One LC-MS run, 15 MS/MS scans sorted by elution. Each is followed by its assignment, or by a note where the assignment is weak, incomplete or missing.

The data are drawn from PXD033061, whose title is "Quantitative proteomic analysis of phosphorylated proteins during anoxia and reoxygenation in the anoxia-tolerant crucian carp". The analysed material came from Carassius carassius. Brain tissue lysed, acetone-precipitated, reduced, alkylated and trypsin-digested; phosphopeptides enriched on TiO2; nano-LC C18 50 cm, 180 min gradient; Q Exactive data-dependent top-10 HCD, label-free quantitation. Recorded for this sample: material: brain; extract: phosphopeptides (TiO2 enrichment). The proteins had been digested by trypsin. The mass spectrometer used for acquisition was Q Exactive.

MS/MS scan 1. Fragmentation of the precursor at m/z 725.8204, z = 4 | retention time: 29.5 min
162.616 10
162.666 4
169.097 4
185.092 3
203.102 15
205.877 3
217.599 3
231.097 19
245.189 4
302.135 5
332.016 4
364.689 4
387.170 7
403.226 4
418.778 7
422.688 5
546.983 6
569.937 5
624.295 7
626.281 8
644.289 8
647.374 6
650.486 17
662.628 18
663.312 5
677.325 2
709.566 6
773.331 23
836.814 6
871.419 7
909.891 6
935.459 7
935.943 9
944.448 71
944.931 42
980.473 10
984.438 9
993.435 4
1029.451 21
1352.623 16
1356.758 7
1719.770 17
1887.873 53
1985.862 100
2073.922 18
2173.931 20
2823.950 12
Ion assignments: y6+ 647.374, y19+ 1985.862, y19++ 993.435, y19+++ 662.628, b2+ 231.097, b3+ 302.135, b7+ 644.289, b8+ 773.331, y19-H3PO4+ 1887.873, y19-H3PO4++ 944.448, y19-H2O++ 984.438, b7-H2O+ 626.281, a2+ 203.102, int AP 169.097
Assignment: TEAGDGIEAAPATEGDATKS(+79.97)DGEAAKETK (possible); alternatively TEAGDGIEAAPAT(+79.97)EGDATKSDGEAAKETK (unlikely); alternatively TEAGDGIEAAPATEGDAT(+79.97)KSDGEAAKETK (unlikely)
The doubt is over which residue is modified.

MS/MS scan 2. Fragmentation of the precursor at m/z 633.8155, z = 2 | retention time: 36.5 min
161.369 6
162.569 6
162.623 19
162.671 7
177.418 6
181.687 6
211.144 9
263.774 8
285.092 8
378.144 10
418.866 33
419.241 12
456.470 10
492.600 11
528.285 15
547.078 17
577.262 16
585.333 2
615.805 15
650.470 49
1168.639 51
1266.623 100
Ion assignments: y3+ 419.241, b2+ 211.144, y10-H3PO4++ 528.285, precursor+ 1266.623
Assignment: LPSGKPTS(+79.97)PFR (possible); alternatively LPS(+79.97)GKPTSPFR (unlikely); alternatively LPSGKPT(+79.97)SPFR (unlikely)
The doubt is over which residue is modified.

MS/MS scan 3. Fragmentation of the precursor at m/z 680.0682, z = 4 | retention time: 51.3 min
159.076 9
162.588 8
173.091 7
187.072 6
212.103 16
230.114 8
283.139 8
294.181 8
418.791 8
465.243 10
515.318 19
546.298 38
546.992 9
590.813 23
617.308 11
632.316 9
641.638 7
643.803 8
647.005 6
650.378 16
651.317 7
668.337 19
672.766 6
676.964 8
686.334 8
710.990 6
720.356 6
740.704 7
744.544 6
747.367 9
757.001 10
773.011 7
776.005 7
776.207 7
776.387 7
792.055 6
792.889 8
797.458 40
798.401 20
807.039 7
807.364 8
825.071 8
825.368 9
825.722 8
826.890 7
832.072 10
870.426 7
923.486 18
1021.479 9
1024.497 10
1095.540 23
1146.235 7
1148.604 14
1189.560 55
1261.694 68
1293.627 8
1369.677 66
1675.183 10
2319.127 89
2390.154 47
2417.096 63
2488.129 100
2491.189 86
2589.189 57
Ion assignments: y2+ 294.181, y5+ 668.337, y8+ 1024.497, y9+ 1095.540, y11+ 1369.677, y20+ 2417.096, y21+ 2488.129, y22+ 2589.189, b3+ 230.114, y4-NH3+ 465.243, y5-NH3+ 651.317, y14-H3PO4++ 826.890, y20-H3PO4+ 2319.127, y21-H3PO4+ 2390.154, y22-H3PO4+ 2491.189, b3-H2O+ 212.103, b4-H2O+ 283.139, b16-H3PO4++ 798.401, int AT 173.091
Assignment: GATATTQHAKS(+79.97)VDHHANEIWTSFK (likely); alternatively GATATT(+79.97)QHAKSVDHHANEIWTSFK (unlikely)
The doubt is over which residue is modified.

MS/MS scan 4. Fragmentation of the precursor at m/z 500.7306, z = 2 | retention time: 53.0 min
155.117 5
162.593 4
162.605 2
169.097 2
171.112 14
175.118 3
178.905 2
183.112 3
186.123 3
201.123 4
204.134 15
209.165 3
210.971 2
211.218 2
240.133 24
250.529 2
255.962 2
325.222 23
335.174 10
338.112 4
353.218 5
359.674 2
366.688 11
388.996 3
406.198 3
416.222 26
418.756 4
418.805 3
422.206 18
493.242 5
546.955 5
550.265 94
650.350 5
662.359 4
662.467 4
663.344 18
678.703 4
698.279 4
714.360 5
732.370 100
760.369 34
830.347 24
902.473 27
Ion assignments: y2+ 204.134, y3+ 335.174, y4+ 422.206, y5+ 493.242, y6+ 550.265, y7+ 663.344, y8+ 830.347, b2+ 171.112, b3+ 338.112, y2-H2O+ 186.123, y8-H3PO4+ 732.370, y8-H3PO4++ 366.688, y9-H3PO4++ 416.222, b3-H3PO4+ 240.133, b4-H3PO4+ 353.218
Assignment: AVS(+79.97)LGASMGK (confident)
Residues whose order the peaks leave open: A1-V2, G9-K10

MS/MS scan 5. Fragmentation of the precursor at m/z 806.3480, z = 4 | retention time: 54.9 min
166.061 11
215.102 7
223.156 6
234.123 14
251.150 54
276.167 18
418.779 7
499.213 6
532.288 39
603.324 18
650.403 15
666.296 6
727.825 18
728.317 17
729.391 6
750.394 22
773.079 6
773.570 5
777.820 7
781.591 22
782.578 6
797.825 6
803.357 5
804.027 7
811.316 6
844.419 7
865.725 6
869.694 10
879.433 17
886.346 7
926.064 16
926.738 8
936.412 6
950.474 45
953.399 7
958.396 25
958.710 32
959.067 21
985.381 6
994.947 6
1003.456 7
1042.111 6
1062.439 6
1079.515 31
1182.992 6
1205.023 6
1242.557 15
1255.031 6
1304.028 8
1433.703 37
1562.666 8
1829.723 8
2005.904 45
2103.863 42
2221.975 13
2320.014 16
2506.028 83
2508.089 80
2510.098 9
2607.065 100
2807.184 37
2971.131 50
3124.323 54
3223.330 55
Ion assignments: y2+ 276.167, y6+ 729.391, y7+ 844.419, y10+ 1242.557, y12++ 727.825, y13++ 811.316, y17+ 2103.863, y21+ 2506.028, y22+ 2607.065, y22++ 1304.028, y22+++ 869.694, y24+ 2807.184, y24+++ 936.412, b2+ 215.102, y17-H3PO4+ 2005.904, y17-H3PO4++ 1003.456, y19-H3PO4+ 2221.975, y22-H3PO4++ 1255.031, b23-H3PO4+ 2510.098
Assignment: VDNSSLTGESEPQTRS(+79.97)PDC(+57.02)THDNPLETR (probable); alternatively VDNSSLTGESEPQT(+79.97)RSPDC(+57.02)THDNPLETR (unlikely)
The doubt is over which residue is modified.
Residues whose order the peaks leave open: V1-D2, N3-S4, S5-L6, G8-E11, P12-R15, P17-D18, C19-H21, N23-E26, T27-R28

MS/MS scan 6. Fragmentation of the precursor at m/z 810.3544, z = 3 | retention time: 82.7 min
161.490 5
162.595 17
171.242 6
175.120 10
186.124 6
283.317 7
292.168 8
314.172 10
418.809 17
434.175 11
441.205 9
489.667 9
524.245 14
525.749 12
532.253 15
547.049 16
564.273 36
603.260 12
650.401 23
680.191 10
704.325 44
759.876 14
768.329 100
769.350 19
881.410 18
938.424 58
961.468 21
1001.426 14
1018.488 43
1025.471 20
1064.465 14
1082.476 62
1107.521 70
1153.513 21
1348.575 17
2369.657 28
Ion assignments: y1+ 175.120, y5+ 564.273, y7+ 768.329, y8+ 881.410, y8++ 441.205, y9+ 938.424, y10+ 1025.471, y11+ 1082.476, y12+ 1153.513, b10+ 1001.426, b12++ 603.260, y10-CH4SO+ 961.468, y11-CH4SO+ 1018.488, y11-H2O+ 1064.465, b11-H3PO4++ 525.749, b12-H3PO4+ 1107.521
Assignment: S(+79.97)TGALHAPDAFGAAGSGLGM(+15.99)SQSSR (likely); alternatively ST(+79.97)GALHAPDAFGAAGSGLGM(+15.99)SQSSR (unlikely)
The doubt is over which residue is modified.

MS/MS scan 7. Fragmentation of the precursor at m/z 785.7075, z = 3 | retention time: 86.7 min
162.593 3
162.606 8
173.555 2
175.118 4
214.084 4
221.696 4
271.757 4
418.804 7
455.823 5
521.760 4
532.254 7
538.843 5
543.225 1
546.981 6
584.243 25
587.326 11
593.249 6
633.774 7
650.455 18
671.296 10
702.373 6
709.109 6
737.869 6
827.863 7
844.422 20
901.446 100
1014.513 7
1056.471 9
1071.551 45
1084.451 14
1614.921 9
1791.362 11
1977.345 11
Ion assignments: y1+ 175.118, y7+ 587.326, y10+ 844.422, y11+ 901.446, y12+ 1014.513, y13+ 1071.551, b9+ 1084.451, b10++ 593.249, b12++ 671.296, b10-H2O++ 584.243, b11-H2O++ 633.774
Assignment: HAHS(+79.97)LESLETVGLGGAEGAVGGAR (possible); alternatively HAHSLES(+79.97)LETVGLGGAEGAVGGAR (possible)
The doubt is over which residue is modified.

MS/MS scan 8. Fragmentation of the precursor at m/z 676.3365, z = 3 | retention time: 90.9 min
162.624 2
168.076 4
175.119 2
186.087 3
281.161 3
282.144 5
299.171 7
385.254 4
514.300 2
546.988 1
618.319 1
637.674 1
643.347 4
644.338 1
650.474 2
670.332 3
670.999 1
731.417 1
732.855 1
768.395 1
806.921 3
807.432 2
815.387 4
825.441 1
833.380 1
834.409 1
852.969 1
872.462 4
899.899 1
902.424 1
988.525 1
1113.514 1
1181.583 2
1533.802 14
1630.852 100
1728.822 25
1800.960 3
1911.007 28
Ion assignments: y1+ 175.119, y3+ 385.254, y4+ 514.300, y5+ 643.347, y7+ 815.387, y8+ 902.424, y15+ 1728.822, b2+ 186.087, b3+ 299.171, y11-H3PO4+ 1181.583, y14-H3PO4+ 1533.802, y15-H3PO4+ 1630.852, y16-H3PO4++ 872.462, y17-H3PO4+ 1800.960, b2-H2O+ 168.076, b3-H2O+ 281.161, b3-NH3+ 282.144, b7-NH3+ 731.417, precursor-H2O+++ 670.332
Assignment: QGLPPRVPS(+79.97)LSGDEEPLR (probable); alternatively QGLPPRVPSLS(+79.97)GDEEPLR (unlikely)
The doubt is over which residue is modified.
Residues whose order the peaks leave open: Q1-G2, P4-L10, G12-D13, P16-L17

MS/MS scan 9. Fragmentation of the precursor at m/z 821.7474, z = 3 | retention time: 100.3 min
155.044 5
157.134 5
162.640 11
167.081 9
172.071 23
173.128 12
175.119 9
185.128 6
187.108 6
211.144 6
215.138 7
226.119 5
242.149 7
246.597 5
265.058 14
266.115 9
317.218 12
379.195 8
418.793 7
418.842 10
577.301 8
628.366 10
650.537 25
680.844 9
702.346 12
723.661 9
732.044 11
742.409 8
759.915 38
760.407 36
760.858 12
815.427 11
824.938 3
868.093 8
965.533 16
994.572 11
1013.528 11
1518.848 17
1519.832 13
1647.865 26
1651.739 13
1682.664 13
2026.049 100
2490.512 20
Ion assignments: y3+ 317.218, y6+ 628.366, y7+ 742.409, y14++ 759.915, y15+ 1647.865, b2+ 172.071, y15-H2O++ 815.427, b2-NH3+ 155.044
Assignment: GNVPS(+79.97)PALEPQTTVIHNPVDGIK (probable)
Residues whose order the peaks leave open: G1-N2, V3-L8, P10-H16, P18-D20, G21-K23

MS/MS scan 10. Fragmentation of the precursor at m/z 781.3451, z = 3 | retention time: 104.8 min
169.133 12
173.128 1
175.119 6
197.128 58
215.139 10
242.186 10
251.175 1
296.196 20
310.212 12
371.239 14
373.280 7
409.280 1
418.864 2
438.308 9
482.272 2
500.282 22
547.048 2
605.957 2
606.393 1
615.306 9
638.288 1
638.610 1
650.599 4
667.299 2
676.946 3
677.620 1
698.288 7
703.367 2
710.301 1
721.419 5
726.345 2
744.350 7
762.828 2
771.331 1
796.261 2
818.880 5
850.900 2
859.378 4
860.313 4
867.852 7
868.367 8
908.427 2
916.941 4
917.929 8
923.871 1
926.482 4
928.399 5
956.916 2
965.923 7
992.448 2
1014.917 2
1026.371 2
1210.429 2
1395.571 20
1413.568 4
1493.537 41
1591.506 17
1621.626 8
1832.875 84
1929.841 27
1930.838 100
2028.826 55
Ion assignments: y1+ 175.119, y3+ 371.239, y4+ 500.282, y5+ 615.306, y6+ 744.350, y7+ 859.378, y8+ 1026.371, y13+ 1591.506, y13++ 796.261, y14++ 860.313, y17+ 2028.826, y17++ 1014.917, y17+++ 676.946, b2+ 215.139, y4-H2O+ 482.272, y6-H2O+ 726.345, y8-H3PO4+ 928.399, y10-H3PO4+ 1210.429, y13-H3PO4+ 1493.537, y14-H3PO4+ 1621.626, y17-H3PO4+ 1930.838, y17-H3PO4++ 965.923, b2-H2O+ 197.128, b3-H2O+ 296.196, int IK 242.186, int PVI 310.212, int VPVI 409.280, int PVIK 438.308, int PVIKPA 606.393
Assignment: ITVPVIKPADS(+79.97)DS(+79.97)DEDEPVR (confident)
Residues whose order the peaks leave open: I1-T2, P4-I6, P8-D12, P18-V19

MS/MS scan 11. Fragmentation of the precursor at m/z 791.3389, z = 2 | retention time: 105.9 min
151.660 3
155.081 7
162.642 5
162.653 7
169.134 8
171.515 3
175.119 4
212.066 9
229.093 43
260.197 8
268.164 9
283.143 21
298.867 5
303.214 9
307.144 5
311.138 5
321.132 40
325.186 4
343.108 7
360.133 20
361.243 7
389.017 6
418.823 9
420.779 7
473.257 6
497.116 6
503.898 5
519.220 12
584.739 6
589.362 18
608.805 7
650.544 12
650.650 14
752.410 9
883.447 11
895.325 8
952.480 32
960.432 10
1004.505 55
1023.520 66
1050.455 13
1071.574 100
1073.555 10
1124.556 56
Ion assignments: y2+ 260.197, y3+ 361.243, y5+ 589.362, y6+ 752.410, y7+ 883.447, y8+ 1050.455, b2+ 229.093, b3+ 360.133, y8-H3PO4+ 952.480, y9-H3PO4+ 1023.520, y10-H3PO4+ 1124.556, b2-NH3+ 212.066, b3-NH3+ 343.108
Assignment: NNMTAS(+79.97)MYDLTIK (confident)
Residues whose order the peaks leave open: T4-A5, D9-L10, I12-K13

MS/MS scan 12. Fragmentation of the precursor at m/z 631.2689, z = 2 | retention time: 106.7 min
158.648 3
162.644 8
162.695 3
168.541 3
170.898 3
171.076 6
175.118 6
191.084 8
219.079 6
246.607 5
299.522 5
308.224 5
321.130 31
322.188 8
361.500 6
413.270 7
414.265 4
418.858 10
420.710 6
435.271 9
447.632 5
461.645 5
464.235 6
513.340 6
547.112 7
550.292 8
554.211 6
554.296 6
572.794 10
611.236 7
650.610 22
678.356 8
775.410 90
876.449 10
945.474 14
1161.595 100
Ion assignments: y1+ 175.118, y2+ 322.188, y3+ 435.271, y4+ 550.292, y5+ 678.356, y6+ 775.410, y7+ 876.449, b2+ 219.079, y8-H3PO4+ 945.474, a2+ 191.084
Assignment: SMS(+79.97)TPQDLFR (likely); alternatively SMST(+79.97)PQDLFR (unlikely)
The doubt is over which residue is modified.

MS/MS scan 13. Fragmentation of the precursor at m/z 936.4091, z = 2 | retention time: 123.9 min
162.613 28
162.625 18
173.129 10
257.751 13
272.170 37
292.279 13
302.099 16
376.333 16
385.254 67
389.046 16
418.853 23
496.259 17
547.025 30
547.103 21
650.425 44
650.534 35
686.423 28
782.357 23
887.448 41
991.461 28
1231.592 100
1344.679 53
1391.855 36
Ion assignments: y2+ 272.170, y3+ 385.254, y6+ 686.423, b3+ 302.099, y11-H3PO4+ 1231.592, y12-H3PO4+ 1344.679
Assignment: DGEQLS(+79.97)MEDTTSILPR (possible); alternatively DGEQLSMEDT(+79.97)TSILPR (unlikely)
The doubt is over which residue is modified.

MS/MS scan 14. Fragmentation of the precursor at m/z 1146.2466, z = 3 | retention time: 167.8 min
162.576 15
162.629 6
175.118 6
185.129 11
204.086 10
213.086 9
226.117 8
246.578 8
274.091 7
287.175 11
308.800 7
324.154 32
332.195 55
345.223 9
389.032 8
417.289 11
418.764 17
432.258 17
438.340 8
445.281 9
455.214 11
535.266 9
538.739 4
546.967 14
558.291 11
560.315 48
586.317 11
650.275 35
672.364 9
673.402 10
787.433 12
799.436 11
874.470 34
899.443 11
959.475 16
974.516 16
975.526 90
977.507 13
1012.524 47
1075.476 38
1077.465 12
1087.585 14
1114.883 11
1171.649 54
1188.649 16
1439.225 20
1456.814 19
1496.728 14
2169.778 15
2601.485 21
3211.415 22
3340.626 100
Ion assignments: y1+ 175.118, y3+ 345.223, y4+ 432.258, y6+ 560.315, y7+ 673.402, y8+ 787.433, y9+ 874.470, y10+ 975.526, y12+ 1171.649, y12++ 586.317, y28++ 1496.728, b2+ 185.129, b3+ 332.195, b4+ 445.281, b13+ 1456.814, y27-H2O++ 1439.225, a4+ 417.289, int PD 213.086, int PPE 324.154, int PDLE 455.214
Assignment: LAFLPPEPTYTLLPDLESTS(+79.97)PVTSNLGASGLR (possible); alternatively LAFLPPEPTYTLLPDLES(+79.97)TSPVTSNLGASGLR (unlikely); alternatively LAFLPPEPTYTLLPDLEST(+79.97)SPVTSNLGASGLR (unlikely)
The doubt is over which residue is modified.

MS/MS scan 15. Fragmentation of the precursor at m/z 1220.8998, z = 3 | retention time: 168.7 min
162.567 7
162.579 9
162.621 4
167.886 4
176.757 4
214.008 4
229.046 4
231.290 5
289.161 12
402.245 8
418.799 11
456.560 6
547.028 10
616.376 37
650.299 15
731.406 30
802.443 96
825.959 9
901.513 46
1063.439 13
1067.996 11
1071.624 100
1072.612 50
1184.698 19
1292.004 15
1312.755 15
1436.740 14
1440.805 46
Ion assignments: y2+ 289.161, y3+ 402.245, y5+ 616.376, y6+ 731.406, y7+ 802.443, y8+ 901.513, y10+ 1071.624, y11+ 1184.698, y12+ 1312.755, y13+ 1440.805, y15-NH3++ 825.959, b9-H3PO4+ 1063.439
Assignment: LNSQQS(+79.97)MEYLTEEEC(+57.02)AQVQQLGLVADTLINR (possible); alternatively LNS(+79.97)QQSMEYLTEEEC(+57.02)AQVQQLGLVADTLINR (possible)
The doubt is over which residue is modified.